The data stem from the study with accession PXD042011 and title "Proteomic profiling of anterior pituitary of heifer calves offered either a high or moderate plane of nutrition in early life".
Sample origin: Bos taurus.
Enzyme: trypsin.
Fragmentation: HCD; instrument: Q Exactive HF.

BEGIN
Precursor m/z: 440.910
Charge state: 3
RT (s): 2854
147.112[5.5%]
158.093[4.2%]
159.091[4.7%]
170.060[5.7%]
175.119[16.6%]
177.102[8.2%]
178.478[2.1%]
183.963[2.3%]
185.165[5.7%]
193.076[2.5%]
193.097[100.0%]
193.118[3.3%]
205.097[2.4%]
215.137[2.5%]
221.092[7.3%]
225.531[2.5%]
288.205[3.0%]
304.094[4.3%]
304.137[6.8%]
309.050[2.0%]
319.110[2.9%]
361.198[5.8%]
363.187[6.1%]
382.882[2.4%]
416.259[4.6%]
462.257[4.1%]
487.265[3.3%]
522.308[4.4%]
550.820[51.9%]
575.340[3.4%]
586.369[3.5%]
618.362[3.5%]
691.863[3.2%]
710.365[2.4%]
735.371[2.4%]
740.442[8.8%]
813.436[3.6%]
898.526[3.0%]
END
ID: GYGFRGPGLQLR
Conf.: 99%
Share of listed intensity explained: 71%
Neutral mass: 1319.708 Da
Labelled peaks: 158.093 (y1-NH3) | 175.119 (y1) | 177.102 (internal GF-CO) | 193.097 (a2) | 205.097 (internal GF) | 221.092 (b2) | 288.205 (y2) | 361.198 (internal GFR) | 416.259 (y3) | 522.308 (y9++) | 550.820 (y10++) | 586.369 (y5) | 740.442 (y7)